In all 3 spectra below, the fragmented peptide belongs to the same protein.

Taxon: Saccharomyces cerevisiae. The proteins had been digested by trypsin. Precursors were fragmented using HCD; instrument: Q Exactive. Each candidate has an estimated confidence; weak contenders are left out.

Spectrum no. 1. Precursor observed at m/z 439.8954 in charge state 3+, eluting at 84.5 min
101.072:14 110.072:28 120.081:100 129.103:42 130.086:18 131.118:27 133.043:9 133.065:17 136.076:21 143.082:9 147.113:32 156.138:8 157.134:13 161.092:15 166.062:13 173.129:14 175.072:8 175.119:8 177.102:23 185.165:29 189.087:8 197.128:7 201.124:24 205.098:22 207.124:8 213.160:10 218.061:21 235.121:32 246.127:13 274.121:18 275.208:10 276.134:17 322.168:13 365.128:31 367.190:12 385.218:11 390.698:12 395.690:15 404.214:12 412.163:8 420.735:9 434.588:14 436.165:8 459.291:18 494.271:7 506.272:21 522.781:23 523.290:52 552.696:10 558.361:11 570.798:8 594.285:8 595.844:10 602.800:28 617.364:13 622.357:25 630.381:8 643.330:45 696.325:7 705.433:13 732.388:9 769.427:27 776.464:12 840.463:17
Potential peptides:
* LC[Carbamidomethyl]GFAFVTM[Oxidation]KK 99%
Peak annotations: [(120.081, "imm(F)"), (129.103, "y1-H2O"), (130.086, "y1-NH3"), (133.043, "imm(C(cam))"), (147.113, "y1"), (246.127, "a2"), (274.121, "b2"), (275.208, "y2"), (276.134, "int(GFA)"), (365.128, "int(C[Carbamidomethyl]GF)"), (385.218, "y6^2"), (420.735, "y7^2"), (436.165, "int(C[Carbamidomethyl]GFA)"), (459.291, "y4-CH4SO"), (494.271, "y8^2"), (506.272, "y4-NH3"), (522.781, "y9^2"), (523.290, "y4"), (558.361, "y5-CH4SO"), (570.798, "y10-CH4SO^2"), (594.285, "y10-NH3^2"), (602.800, "y10^2"), (622.357, "y5"), (696.325, "b6"), (705.433, "y6-CH4SO"), (769.427, "y6"), (776.464, "y7-CH4SO"), (840.463, "y7")]

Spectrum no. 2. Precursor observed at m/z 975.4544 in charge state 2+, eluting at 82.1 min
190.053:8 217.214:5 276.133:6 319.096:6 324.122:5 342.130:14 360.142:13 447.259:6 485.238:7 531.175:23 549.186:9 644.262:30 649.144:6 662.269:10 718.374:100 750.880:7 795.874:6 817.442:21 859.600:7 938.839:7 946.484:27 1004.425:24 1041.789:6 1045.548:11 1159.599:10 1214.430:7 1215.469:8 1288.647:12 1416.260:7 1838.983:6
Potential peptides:
* [Acetyl]-M[Oxidation]EETIENVEVPSSNVSK 99%
Peak annotations: [(190.053, "b1"), (319.096, "b2"), (342.130, "int(EET-H2O)"), (360.142, "int(EET)"), (447.259, "y4"), (485.238, "int(PSSNV)"), (531.175, "b4-H2O"), (549.186, "b4"), (644.262, "b5-H2O"), (662.269, "b5"), (718.374, "y7"), (817.442, "y8"), (946.484, "y9"), (1004.425, "b8"), (1045.548, "y10"), (1159.599, "y11"), (1288.647, "y12")]

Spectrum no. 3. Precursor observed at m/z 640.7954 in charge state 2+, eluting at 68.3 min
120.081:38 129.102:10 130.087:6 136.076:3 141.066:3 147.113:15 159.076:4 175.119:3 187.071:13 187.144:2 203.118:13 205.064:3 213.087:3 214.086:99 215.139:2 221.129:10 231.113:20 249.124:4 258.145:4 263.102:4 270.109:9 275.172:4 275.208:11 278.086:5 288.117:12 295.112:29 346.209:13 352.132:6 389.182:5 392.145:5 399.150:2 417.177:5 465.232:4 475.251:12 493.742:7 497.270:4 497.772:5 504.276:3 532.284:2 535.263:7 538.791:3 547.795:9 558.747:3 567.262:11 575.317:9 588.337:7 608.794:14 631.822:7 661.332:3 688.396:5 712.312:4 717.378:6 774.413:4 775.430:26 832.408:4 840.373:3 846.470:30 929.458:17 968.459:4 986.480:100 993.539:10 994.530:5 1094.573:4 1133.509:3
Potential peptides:
* FM[Oxidation]GPDEIEAQK 99%
Peak annotations: [(120.081, "imm(F)"), (129.102, "y1-H2O"), (130.087, "y1-NH3"), (147.113, "y1"), (205.064, "int(M[Oxidation]G)"), (213.087, "int(PD)"), (231.113, "b2-CH4SO"), (258.145, "y2-NH3"), (270.109, "int(GPD)"), (275.172, "y2"), (295.112, "b2"), (346.209, "y3"), (352.132, "b3"), (399.150, "int(GPDE)"), (465.232, "y8^2"), (475.251, "y4"), (493.742, "y9^2"), (535.263, "y10-CH4SO^2"), (558.747, "y10-NH3^2"), (567.262, "y10^2"), (588.337, "y5"), (608.794, "precursor-CH4SO^2"), (717.378, "y6"), (832.408, "y7"), (929.458, "y8"), (986.480, "y9"), (1133.509, "y10")]
Further peaks fit a co-eluting peptide: GETFASLANDKK (2+), giving b2 187.071, y2 275.208, b3 288.117, y4 504.276, y5 575.317, y6 688.396, y7 775.430, y8 846.470, y9 993.539

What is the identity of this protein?
Nucleolar protein 4 (NOP4, P37838).

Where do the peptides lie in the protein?
MEETIENVEVPSSNVSK (1-17), LCGFAFVTMKK (187-197), FMGPDEIEAQK (516-526).

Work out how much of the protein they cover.
They account for 39 of the protein's 685 residues (6%).